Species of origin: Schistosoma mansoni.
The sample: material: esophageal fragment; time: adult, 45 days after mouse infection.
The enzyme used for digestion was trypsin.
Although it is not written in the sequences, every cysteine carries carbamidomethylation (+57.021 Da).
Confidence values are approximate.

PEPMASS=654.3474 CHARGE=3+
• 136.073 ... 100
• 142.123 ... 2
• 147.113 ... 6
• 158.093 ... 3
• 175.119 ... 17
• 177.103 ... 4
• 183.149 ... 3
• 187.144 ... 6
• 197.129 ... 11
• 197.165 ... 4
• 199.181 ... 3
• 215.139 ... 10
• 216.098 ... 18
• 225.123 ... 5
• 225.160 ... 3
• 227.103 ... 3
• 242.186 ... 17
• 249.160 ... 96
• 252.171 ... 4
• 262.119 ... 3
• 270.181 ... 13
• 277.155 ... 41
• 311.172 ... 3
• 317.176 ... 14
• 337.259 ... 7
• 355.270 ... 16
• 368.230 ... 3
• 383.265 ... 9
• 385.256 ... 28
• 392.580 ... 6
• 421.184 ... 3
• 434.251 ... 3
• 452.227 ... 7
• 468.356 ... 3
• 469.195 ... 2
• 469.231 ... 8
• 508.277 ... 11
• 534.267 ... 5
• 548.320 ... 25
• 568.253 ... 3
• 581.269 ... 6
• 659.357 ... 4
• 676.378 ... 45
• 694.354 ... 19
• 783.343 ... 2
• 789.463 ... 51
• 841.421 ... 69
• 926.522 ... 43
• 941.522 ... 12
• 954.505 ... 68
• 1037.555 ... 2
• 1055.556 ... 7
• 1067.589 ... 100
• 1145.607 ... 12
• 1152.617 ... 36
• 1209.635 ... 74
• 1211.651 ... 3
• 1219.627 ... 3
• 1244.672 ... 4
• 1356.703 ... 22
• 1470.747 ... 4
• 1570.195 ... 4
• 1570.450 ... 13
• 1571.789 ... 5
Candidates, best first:
1) LYITNFGPEHLQYPIR	0.99
Calculated monoisotopic mass: 1960.0207 Da
Cleavages seen: 13 of 15
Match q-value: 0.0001
Neutral mass: 1960.020 Da
Stretches of unproven order: L1-Y2, P14-I15
Fragment assignments:
175.119	y1+
385.256	y3+
548.320	y4+
676.378	y5+
789.463	y6+
926.522	y7+
1055.556	y8+
1152.617	y9+
1209.635	y10+
1356.703	y11+
1470.747	y12+
1571.789	y13+
277.155	b2+
158.093	y1-NH3+
368.230	y3-NH3+
659.357	y5-NH3+
1037.555	y8-H2O+
249.160	a2+
187.144	int. IT-CO
197.129	int. IT-H2O
215.139	int. IT
216.098	int. TN
227.103	int. PE
262.119	int. NF
421.184	int. GPEH
136.073	imm(Y)
Looks chimeric with: LKLIFLENYR, 2+, precursor 654.89. Ions: b2+ 242.186, b3+ 355.270, y3+ 452.227, b4+ 468.356, y4+ 581.269, y5+ 694.354, y6+ 841.421, y7+ 954.505, y8+ 1067.589